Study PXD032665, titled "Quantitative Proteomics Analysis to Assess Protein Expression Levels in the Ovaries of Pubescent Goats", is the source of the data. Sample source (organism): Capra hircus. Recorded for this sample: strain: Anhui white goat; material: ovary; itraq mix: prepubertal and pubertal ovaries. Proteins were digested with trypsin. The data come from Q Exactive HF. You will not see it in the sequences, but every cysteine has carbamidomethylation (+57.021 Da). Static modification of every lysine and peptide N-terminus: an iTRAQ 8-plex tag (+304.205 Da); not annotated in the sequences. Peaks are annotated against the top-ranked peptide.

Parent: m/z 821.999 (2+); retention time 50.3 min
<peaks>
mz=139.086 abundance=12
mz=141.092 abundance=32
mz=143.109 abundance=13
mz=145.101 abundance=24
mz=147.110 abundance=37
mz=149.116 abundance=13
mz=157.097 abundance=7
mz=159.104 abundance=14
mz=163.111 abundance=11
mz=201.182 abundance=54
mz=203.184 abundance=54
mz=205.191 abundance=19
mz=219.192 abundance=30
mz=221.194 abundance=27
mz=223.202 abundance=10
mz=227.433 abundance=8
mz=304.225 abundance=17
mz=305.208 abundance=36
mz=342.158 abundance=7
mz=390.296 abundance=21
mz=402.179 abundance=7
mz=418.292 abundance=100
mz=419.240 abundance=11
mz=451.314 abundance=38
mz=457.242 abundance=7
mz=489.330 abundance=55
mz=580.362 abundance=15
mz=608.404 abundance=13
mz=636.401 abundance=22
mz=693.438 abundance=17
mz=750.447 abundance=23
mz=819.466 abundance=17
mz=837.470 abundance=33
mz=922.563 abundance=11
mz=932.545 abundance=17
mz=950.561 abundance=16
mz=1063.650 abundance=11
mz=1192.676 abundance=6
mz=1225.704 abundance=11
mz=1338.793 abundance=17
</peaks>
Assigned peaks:
m/z 451.314: y1 +K
m/z 580.362: y2 +E
m/z 693.438: y3 +L
m/z 1225.704: y8
m/z 418.292: b1 +L
m/z 489.330: b2 +A
m/z 636.401: b3 +F
m/z 750.447: b4 +N
m/z 837.470: b5 +S
m/z 950.561: b6 +L
m/z 1063.650: b7 +L
m/z 1192.676: b8 +E
m/z 819.466: b5-18
m/z 932.545: b6-18
m/z 390.296: a1
m/z 608.404: a3
m/z 922.563: a6
Top candidate: LAFNSLLEK - 0.99
Mods: only the fixed ones | Molecular formula: C62[13C]14H127N17[15N]2O20 | Matched intensity: 48% | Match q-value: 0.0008 | Protein match: Pre-mRNA-processing factor 40 homolog A (PRPF40A, A0A452E918) | Location: 705-713 | Precursor neutral mass: 1641.983 Da